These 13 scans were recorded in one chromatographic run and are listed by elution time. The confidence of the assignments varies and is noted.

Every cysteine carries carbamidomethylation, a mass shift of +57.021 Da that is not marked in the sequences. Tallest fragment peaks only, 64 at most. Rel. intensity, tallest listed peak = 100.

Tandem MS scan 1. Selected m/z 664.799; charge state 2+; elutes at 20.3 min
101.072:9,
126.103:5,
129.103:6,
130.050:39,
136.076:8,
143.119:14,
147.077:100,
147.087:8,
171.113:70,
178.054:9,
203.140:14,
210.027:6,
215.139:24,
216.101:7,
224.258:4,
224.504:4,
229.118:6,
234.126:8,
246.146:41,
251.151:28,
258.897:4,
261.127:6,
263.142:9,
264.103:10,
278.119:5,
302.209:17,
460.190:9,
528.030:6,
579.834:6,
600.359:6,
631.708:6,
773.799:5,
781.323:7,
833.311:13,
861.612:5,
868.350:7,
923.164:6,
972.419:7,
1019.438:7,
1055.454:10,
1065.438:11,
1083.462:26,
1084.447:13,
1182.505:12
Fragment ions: 147.077 (y1 +Q); 246.146 (y2 +V); 251.151 (b2 +IH); 781.323 (b7); 868.350 (b8 +S); 1083.462 (b10 +SQ); 1182.505 (b11 +V); 130.050 (y1-NH3); 229.118 (y2-NH3); 1065.438 (b10-H2O); 1055.454 (a10); 101.072 (immonium Q)
Candidate: IHPTDCGSSQVQ (0.85) or another sequence or form (0.15)

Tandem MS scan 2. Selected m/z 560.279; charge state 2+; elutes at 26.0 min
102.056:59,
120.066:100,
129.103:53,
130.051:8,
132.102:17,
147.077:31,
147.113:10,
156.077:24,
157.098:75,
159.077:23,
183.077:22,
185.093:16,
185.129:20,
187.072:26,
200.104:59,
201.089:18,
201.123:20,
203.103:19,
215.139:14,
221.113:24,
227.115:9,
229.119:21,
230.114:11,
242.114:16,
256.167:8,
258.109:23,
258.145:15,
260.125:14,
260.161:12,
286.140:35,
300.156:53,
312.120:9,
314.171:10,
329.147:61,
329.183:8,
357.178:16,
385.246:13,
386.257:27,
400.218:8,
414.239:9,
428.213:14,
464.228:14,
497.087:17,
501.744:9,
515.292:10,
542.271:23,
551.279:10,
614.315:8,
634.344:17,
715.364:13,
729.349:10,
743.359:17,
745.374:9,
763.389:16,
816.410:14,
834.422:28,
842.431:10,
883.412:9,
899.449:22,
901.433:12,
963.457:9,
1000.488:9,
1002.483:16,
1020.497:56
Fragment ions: 120.066 (y1 +T); 221.113 (y2 +T); 634.344 (y6); 763.389 (y7 +E); 834.422 (y8 +A); 963.457 (y9 +E); 1020.497 (y10 +G); 157.098 (b2 +VG); 286.140 (b3 +E); 357.178 (b4 +A); 614.315 (b6 +EK); 729.349 (b7 +D); 842.431 (b8 +L); 899.449 (b9 +G); 1000.488 (b10 +T); 102.056 (y1-H2O); 203.103 (y2-H2O); 260.125 (y3-H2O); 745.374 (y7-H2O); 816.410 (y8-H2O); 1002.483 (y10-H2O); 501.744 (y10-H2O(2+)); 129.103 (a2); 258.145 (a3); 329.183 (a4); 551.279 (p-H2O(2+)); 159.077 (int. GT); 183.077 (int. EA-H2O); 187.072 (int. GE); 201.089 (int. EA); 201.123 (int. DL-CO); 229.119 (int. DL); 258.109 (int. GEA); 414.239 (int. KDLG)
Candidate: VGEAEKDLGTT (0.99)

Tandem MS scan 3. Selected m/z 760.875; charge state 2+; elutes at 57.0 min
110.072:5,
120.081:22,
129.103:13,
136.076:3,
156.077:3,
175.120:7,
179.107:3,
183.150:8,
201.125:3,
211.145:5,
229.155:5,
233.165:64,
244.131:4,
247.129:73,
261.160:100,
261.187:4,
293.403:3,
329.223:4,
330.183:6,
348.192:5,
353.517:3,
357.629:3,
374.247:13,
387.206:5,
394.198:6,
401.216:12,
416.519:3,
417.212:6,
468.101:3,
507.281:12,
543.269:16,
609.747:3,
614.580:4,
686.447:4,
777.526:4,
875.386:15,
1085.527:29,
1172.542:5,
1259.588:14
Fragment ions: 175.120 (y1 +R); 401.216 (y3 +PE); 875.386 (y8); 1085.527 (y10 +PL); 543.269 (y10(2+)); 1172.542 (y11 +S); 1259.588 (y12 +S); 261.160 (b2 +IF); 348.192 (b3 +S); 330.183 (b3-H2O); 417.212 (b4-H2O); 233.165 (a2); 183.150 (int. PL-CO); 211.145 (int. PL); 120.081 (immonium F)
Candidate: IFSSPLGNSSEPER with an M+1 precursor (0.90)

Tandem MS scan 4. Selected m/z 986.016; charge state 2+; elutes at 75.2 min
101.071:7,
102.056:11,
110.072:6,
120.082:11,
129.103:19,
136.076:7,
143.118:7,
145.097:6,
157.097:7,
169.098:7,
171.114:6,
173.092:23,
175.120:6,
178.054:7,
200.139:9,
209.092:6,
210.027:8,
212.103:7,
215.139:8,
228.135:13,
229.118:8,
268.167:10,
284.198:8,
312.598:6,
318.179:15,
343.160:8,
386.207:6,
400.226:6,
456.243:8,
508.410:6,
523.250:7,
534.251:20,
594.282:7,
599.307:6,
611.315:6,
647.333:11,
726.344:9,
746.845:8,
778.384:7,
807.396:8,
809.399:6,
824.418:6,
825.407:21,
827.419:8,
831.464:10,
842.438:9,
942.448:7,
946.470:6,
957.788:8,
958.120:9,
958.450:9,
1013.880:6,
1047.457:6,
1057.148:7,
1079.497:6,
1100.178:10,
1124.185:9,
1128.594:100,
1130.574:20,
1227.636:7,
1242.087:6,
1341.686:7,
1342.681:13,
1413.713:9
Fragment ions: 318.179 (y4); 534.251 (y6 +SE); 647.333 (y7 +L); 831.464 (y9 +LA); 1128.594 (y12 +PAE); 1227.636 (y13 +V); 1341.686 (y14 +N); 173.092 (b2 +AT); 400.226 (b4 +LN); 842.438 (b9); 129.103 (y1-H2O); 268.167 (b3-H2O); 611.315 (b7-H2O); 726.344 (b8-NH3); 824.418 (b9-H2O); 825.407 (b9-NH3); 145.097 (a2); 169.098 (int. PA); 200.139 (int. LN-CO); 215.139 (int. TL); 228.135 (int. LN); 386.207 (int. TLNG); 102.056 (immonium E); 1342.681 (y14 M+1)
Candidate: ATLNGTANVPAELALSEGGGK with an M+1 precursor (0.90)

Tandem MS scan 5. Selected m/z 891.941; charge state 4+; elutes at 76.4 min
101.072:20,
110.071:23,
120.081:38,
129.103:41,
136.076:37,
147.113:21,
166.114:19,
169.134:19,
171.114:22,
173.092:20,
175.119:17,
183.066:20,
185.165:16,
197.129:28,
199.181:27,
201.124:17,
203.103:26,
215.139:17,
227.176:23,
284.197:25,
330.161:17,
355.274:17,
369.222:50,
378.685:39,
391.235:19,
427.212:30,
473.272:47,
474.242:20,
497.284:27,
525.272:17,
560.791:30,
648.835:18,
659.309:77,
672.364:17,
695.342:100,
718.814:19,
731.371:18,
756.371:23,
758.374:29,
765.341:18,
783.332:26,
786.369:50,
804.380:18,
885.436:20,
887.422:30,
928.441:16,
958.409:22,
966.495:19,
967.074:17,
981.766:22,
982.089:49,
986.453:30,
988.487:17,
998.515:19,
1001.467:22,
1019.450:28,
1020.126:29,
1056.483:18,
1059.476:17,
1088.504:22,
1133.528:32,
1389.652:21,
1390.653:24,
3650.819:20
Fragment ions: 175.119 (y1 +R); 474.242 (y5); 1389.652 (y13); 695.342 (y13(2+)); 804.380 (y15(2+) +M[Oxidation]A); 928.441 (y17(2+) +TF); 1133.528 (y21(2+)); 659.309 (b6); 330.161 (b6(2+)); 756.371 (b7 +P); 378.685 (b7(2+)); 427.212 (b8(2+) +P); 966.495 (b9 +I); 648.835 (b13(2+)); 525.272 (b10-H2O(2+)); 560.791 (b11-H2O(2+)); 101.072 (a1); 120.081 (immonium F); 136.076 (immonium Y); 1390.653 (y13 M+1)
Candidate: QRSESAPPITAGTPVVDTFM[Oxidation]APPSYDDIKANGGR with an M+3 precursor (0.90)

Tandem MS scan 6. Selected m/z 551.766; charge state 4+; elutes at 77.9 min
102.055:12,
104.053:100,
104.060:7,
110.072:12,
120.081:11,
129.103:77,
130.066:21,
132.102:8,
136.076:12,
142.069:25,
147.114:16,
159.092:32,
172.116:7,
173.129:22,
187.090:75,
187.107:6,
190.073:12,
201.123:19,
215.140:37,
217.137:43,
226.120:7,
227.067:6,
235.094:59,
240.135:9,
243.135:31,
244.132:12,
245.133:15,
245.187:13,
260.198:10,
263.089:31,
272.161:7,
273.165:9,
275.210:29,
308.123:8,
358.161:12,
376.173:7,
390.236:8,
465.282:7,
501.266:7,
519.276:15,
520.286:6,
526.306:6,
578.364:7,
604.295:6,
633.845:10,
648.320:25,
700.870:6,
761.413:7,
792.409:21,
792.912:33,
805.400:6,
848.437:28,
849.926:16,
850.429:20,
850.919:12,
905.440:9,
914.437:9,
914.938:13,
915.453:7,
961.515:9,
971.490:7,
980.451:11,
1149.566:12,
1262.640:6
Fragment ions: 147.114 (y1 +K); 275.210 (y2 +K); 390.236 (y3 +D); 519.276 (y4 +E); 648.320 (y5 +E); 761.413 (y6 +L); 848.437 (y7 +S); 961.515 (y8 +I); 1149.566 (y10 +GM); 792.409 (y14(2+)); 849.926 (y15(2+) +D); 914.437 (y16(2+) +E); 263.089 (b2 +MM); 376.173 (b3 +L); 129.103 (y1-H2O); 187.107 (y3-NH3(2+)); 501.266 (y4-H2O); 905.440 (y16-H2O(2+)); 358.161 (b3-H2O); 235.094 (a2); 102.055 (immonium E); 104.053 (immonium M); 110.072 (immonium H); 792.912 (y14(2+) M+1); 850.429 (y15(2+) M+1); 914.938 (y16(2+) M+1)
Candidate: MMLEDPSHLGMISLEEDKK with an M+1 precursor (0.99)

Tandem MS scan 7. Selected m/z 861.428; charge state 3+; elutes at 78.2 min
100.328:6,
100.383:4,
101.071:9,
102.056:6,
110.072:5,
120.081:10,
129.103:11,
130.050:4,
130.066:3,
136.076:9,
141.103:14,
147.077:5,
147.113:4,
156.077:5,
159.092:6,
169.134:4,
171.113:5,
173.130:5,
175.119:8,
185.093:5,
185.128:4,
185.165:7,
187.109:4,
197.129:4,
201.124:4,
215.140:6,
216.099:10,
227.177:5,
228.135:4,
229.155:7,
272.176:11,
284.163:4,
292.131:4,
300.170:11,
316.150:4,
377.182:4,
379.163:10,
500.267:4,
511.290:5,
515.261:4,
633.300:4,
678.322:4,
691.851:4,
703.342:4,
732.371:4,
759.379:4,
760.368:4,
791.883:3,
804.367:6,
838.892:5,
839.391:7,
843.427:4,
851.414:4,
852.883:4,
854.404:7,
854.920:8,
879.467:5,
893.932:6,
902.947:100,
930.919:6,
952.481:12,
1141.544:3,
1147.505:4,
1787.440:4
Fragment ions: 147.113 (y1 +K); 854.404 (y16(2+)); 902.947 (y17(2+) +P); 952.481 (y18(2+) +V); 1141.544 (y21(2+) +TNY); 300.170 (b2 +LW); 515.261 (b4 +TN); 678.322 (b5 +Y); 129.103 (y1-H2O); 187.109 (y2-NH3); 893.932 (y17-H2O(2+)); 759.379 (b6-H2O); 760.368 (b6-NH3); 272.176 (a2); 169.134 (int. VP-CO); 185.128 (int. AI); 197.129 (int. VP); 216.099 (int. TN); 292.131 (int. FSG); 377.182 (int. NYV); 379.163 (int. TNY); 120.081 (immonium F); 136.076 (immonium Y); 159.092 (immonium W)
Candidate: LWTNYVPPVSNSTAIRDDNFSGK with an M+1 precursor (0.90)

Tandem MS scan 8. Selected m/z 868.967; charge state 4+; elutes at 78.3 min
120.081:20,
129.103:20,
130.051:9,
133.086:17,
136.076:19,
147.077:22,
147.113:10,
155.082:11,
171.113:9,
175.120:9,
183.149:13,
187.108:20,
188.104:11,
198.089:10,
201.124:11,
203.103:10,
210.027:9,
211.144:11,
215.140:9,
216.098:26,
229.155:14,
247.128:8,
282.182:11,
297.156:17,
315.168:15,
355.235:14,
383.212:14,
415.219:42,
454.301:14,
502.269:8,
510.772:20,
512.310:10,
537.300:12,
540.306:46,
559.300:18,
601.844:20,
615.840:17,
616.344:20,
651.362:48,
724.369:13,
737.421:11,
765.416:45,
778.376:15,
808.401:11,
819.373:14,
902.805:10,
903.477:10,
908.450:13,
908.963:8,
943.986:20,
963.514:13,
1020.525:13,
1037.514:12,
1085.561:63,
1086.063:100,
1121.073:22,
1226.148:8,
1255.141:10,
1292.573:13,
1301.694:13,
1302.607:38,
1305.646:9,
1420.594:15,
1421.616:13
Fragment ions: 175.120 (y1 +R); 819.373 (y9); 1302.607 (y13); 808.401 (y16(2+) +SLL); 908.450 (y18(2+) +SL); 943.986 (y19(2+) +A); 1085.561 (y22(2+) +PSV); 1121.073 (y23(2+) +A); 1226.148 (y25(2+) +PI); 902.805 (y28(3+) +PTG); 540.306 (b4); 765.416 (b7 +PGA); 383.212 (b7(2+)); 963.514 (b9 +PT); 1020.525 (b10 +G); 510.772 (b10(2+)); 559.300 (b11(2+) +P); 615.840 (b12(2+) +I); 1301.694 (b13 +A); 651.362 (b13(2+)); 512.310 (a4); 737.421 (a7); 155.082 (int. PG); 171.113 (int. VA); 183.149 (int. PI-CO); 187.108 (int. SV); 201.124 (int. SL); 211.144 (int. PI); 282.182 (int. PIA); 537.300 (int. PTGPIA); 120.081 (immonium F); 616.344 (b12(2+) M+1); 1086.063 (y22(2+) M+1)
Candidate: FRHVPGAPTGPIAPSVASLSLLPEKESSGGGNANR with an M+2 precursor (0.90)

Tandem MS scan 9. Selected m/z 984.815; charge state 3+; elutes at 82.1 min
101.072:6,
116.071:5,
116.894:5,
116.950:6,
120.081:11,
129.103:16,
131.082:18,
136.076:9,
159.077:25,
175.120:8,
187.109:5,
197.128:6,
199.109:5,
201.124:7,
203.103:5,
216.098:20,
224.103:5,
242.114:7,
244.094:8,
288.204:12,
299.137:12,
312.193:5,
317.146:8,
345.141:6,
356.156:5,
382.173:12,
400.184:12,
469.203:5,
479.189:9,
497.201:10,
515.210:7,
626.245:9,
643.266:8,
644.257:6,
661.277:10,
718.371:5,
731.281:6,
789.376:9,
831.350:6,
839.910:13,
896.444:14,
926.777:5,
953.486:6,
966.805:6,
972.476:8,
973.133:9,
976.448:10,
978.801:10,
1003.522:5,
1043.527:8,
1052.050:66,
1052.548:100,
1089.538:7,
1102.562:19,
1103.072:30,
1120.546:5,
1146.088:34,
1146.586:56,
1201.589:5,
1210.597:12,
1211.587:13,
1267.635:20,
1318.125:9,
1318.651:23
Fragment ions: 175.120 (y1 +R); 288.204 (y2 +L); 718.371 (y6); 976.448 (y8 +EE); 1089.538 (y9 +I); 789.376 (y14(2+)); 839.910 (y15(2+) +T); 896.444 (y16(2+) +L); 1003.522 (y18(2+) +TL); 1052.050 (y19(2+) +P); 1102.562 (y20(2+) +T); 1146.088 (y21(2+) +S); 1210.597 (y22(2+) +E); 1267.635 (y23(2+) +N); 1318.125 (y24(2+) +T); 159.077 (b2 +SA); 216.098 (b3 +G); 317.146 (b4 +T); 661.277 (b7 +TNE); 1043.527 (y19-NH3(2+)); 1201.589 (y22-H2O(2+)); 299.137 (b4-H2O); 400.184 (b5-H2O); 515.210 (b6-NH3); 643.266 (b7-H2O); 644.257 (b7-NH3); 731.281 (b8-NH3); 831.350 (b9-H2O); 131.082 (a2); 978.801 (p-NH3(3+)); 199.109 (int. TP); 203.103 (int. TT); 244.094 (int. NE); 312.193 (int. PTL); 345.141 (int. TNE); 1052.548 (y19(2+) M+1); 1103.072 (y20(2+) M+1); 1146.586 (y21(2+) M+1)
Candidate: SAGTTNESTPTLLTGESSKIEETAEELR with an M+1 precursor (0.99)

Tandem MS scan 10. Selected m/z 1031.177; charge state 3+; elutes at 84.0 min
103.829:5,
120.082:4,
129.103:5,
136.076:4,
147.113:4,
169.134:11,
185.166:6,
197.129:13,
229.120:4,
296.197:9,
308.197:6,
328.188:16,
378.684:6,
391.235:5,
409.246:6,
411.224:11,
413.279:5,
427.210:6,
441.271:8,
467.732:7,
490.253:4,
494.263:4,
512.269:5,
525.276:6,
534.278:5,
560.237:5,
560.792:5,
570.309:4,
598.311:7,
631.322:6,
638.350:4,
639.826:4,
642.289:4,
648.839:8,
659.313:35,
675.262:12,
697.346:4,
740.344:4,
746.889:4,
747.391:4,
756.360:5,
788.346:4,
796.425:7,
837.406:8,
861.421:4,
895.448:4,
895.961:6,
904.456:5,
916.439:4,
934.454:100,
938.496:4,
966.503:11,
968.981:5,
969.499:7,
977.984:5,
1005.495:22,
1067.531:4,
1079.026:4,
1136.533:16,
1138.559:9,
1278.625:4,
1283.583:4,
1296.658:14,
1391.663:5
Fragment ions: 147.113 (y1 +K); 490.253 (y4 +DDI); 740.344 (y6 +SY); 837.406 (y7 +P); 934.454 (y8 +P); 467.732 (y8(2+)); 1005.495 (y9 +A); 1136.533 (y10 +M); 1283.583 (y11 +F); 659.313 (b6); 756.360 (b7 +P); 378.684 (b7(2+)); 427.210 (b8(2+) +P); 966.503 (b9 +I); 1067.531 (b10 +T); 534.278 (b10(2+)); 598.311 (b12(2+) +AG); 1296.658 (b13 +T); 648.839 (b13(2+)); 697.346 (b14(2+) +P); 746.889 (b15(2+) +V); 796.425 (b16(2+) +V); 904.456 (b18(2+) +DT); 977.984 (b19(2+) +F); 1079.026 (b21(2+) +MA); 129.103 (y1-H2O); 916.439 (y8-H2O); 642.289 (b6-NH3); 525.276 (b10-H2O(2+)); 560.792 (b11-H2O(2+)); 1278.625 (b13-H2O); 639.826 (b13-H2O(2+)); 895.448 (b18-H2O(2+)); 895.961 (b18-NH3(2+)); 968.981 (b19-H2O(2+)); 969.499 (b19-NH3(2+)); 169.134 (int. PV-CO); 197.129 (int. PV); 229.120 (int. DI); 296.197 (int. PVV); 308.197 (int. PPI); 409.246 (int. PPIT); 411.224 (int. PVVD); 512.269 (int. PVVDT); 560.237 (int. PPSYD); 675.262 (int. PPSYDD); 120.082 (immonium F); 136.076 (immonium Y); 747.391 (b15(2+) M+1)
Candidate: QRSESAPPITAGTPVVDTFMAPPSYDDIK with an M+1 precursor (0.99)

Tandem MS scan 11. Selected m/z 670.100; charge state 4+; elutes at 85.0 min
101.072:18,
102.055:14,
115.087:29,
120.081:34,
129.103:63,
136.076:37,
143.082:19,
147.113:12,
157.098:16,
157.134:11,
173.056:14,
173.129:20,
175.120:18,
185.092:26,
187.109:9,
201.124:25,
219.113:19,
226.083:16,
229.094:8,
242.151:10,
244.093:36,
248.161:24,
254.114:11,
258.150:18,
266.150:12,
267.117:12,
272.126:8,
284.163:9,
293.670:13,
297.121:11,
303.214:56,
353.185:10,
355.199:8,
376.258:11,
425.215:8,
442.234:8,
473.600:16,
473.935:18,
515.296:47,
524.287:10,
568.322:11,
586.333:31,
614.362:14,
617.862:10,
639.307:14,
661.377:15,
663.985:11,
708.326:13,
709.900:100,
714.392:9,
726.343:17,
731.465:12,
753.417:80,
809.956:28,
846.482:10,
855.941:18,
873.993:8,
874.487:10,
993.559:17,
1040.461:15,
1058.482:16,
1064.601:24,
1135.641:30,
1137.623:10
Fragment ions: 147.113 (y1 +K); 248.161 (y2 +T); 376.258 (y3 +K); 731.465 (y6 +ELL); 846.482 (y7 +D); 993.559 (y8 +F); 1064.601 (y9 +A); 1135.641 (y10 +A); 568.322 (y10(2+)); 617.862 (y11(2+) +V); 661.377 (y12(2+) +S); 709.900 (y13(2+) +P); 473.600 (y13(3+)); 753.417 (y14(2+) +S); 809.956 (y15(2+) +I); 873.993 (y17(2+) +GA); 244.093 (b2 +EN); 1058.482 (b11); 129.103 (y1-H2O); 226.083 (b2-H2O); 297.121 (b3-H2O); 425.215 (b4-H2O); 524.287 (b5-H2O); 639.307 (b6-H2O); 726.343 (b7-H2O); 1040.461 (b11-H2O); 102.055 (a1); 115.087 (int. AA-CO); 143.082 (int. AA); 157.098 (int. SP-CO); 173.056 (int. DG); 173.129 (int. IS-CO); 185.092 (int. SP); 187.109 (int. SV); 201.124 (int. IS); 219.113 (int. AF); 242.151 (int. GAI); 254.114 (int. SPS-H2O); 266.150 (int. PSV-H2O); 272.126 (int. SPS); 284.163 (int. PSV); 355.199 (int. PSVA); 120.081 (immonium F); 473.935 (y13(3+) M+1); 874.487 (y17(2+) M+1)
Candidate: ENAKVDSADGAISPSVAAFDELLKTK with an M+1 precursor (0.99)

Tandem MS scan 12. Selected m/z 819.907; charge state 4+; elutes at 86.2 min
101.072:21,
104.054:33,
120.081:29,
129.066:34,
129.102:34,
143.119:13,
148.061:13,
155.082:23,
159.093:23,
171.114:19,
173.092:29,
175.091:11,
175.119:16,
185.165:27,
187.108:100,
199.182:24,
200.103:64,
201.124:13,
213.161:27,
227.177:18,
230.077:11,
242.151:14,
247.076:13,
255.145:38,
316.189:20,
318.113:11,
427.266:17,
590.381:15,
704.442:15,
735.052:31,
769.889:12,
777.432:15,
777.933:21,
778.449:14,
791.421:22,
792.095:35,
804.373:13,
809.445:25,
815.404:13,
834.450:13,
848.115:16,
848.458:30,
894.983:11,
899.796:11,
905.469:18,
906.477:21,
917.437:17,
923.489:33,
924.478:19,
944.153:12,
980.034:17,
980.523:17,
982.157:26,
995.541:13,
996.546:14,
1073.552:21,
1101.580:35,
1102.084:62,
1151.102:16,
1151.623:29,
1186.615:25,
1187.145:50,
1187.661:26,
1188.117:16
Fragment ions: 175.119 (y1 +R); 777.432 (y6); 834.450 (y7 +G); 894.983 (y15(2+)); 923.489 (y16(2+) +G); 980.034 (y17(2+) +L); 1101.580 (y19(2+) +GW); 1151.102 (y20(2+) +V); 1186.615 (y21(2+) +A); 791.421 (y21(3+)); 848.115 (y23(3+) +GI); 905.469 (y25(3+) +GD); 982.157 (y27(3+) +DN[Deamidated]); 129.066 (b2 +AG); 200.103 (b3 +A); 101.072 (a2); 230.077 (int. GDG); 242.151 (int. GIA); 318.113 (int. AMD); 104.054 (immonium M); 120.081 (immonium F); 159.093 (immonium W); 1102.084 (y19(2+) M+1)
Candidate: AGAMDN[Deamidated]GDGIAVGWLGHAVFKDKEGNELFVR with an M+2 precursor (0.85) or another sequence or form (0.15)

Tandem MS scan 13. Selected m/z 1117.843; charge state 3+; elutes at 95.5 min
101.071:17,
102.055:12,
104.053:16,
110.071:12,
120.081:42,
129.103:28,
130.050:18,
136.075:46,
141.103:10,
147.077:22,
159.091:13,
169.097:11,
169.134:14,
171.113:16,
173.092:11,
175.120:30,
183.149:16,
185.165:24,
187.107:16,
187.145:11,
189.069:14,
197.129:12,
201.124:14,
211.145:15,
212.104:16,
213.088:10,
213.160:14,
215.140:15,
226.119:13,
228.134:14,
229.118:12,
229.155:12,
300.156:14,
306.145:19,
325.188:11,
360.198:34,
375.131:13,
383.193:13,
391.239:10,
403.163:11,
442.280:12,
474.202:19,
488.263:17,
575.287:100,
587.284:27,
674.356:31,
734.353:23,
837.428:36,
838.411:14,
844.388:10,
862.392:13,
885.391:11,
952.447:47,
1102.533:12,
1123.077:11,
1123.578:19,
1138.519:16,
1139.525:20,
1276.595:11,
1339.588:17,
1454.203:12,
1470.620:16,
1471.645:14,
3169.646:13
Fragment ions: 175.120 (y1 +R); 360.198 (y3 +GQ); 488.263 (y4 +Q); 575.287 (y5 +S); 674.356 (y6 +V); 837.428 (y7 +Y); 952.447 (y8 +D); 1138.519 (y9 +W); 1339.588 (y11 +NS); 1470.620 (y12 +M); 189.069 (b2 +GM); 403.163 (b4 +VD); 474.202 (b5 +A); 587.284 (b6 +L); 734.353 (b7 +F); 844.388 (b8-H2O); 169.097 (int. VS-H2O); 173.092 (int. AT); 187.107 (int. VS); 300.156 (int. DAL); 101.071 (immonium Q); 104.053 (immonium M); 120.081 (immonium F); 136.075 (immonium Y); 159.091 (immonium W); 1139.525 (y9 M+1)
Candidate: GMVDALFQGATGM[Oxidation]GTQNAIMNSWDYVSQGQR with an M+2 precursor (0.80) or GMVDALFQGATGMGTQNAIM[Oxidation]NSWDYVSQGQR with an M+2 precursor (0.15)

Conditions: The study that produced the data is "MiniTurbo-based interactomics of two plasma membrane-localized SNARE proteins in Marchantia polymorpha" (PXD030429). Species sampled: Marchantia polymorpha. Streptavidin or Myc-Trap pulldown, on-bead trypsin digestion, stage-tip desalting; nanoLC C18 (EASY-nLC) coupled to Q Exactive (Plus), DDA Top10/Top15 HCD. The enzyme used for digestion was trypsin. The measurements used Q Exactive as the mass spectrometer and HCD for fragmentation.